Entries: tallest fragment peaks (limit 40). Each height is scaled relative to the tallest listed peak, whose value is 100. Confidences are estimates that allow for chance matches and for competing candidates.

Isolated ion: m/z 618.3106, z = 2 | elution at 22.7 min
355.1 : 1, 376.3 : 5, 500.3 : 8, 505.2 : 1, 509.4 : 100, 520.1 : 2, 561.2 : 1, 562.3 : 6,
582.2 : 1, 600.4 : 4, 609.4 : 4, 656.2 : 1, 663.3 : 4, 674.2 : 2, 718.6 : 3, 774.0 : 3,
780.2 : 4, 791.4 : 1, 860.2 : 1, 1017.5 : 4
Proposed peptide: SMPEQTGEK[TMT6plex]
How sure: near certain
Molecular formula: C48[13C]4H87N12[15N]O19S | Calculated monoisotopic mass: 1234.6066 Da | Mass error: +0.0 ppm | Matched intensity: 85% | Bond coverage: 4 of 8 | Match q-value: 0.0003 | Organism: Homo sapiens | Neutral mass: 1234.607 Da | Residues whose order the peaks leave open: S1-M2, P3-Q5, G7-E8
Ions assigned:
m/z 376.3: y1
m/z 500.3: y7-18^2
m/z 509.4: y7^2
m/z 562.3: y3
m/z 609.4: p-18^2
m/z 656.2: b6-18
m/z 663.3: y4
m/z 674.2: b6
m/z 1017.5: y7

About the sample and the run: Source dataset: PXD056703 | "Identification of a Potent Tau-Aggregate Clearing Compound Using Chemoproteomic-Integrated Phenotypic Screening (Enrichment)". Taxon: Homo sapiens. Experimental condition: strain: SH-SY5Y; material: cell lysate; extract: streptavidin enrichment of probe-labelled proteins. Enzyme used for proteolysis: trypsin. Mass spectrometer Orbitrap Fusion Lumos, fragmentation CID. Fragments were measured at unit resolution, so match them within 0.5 m/z.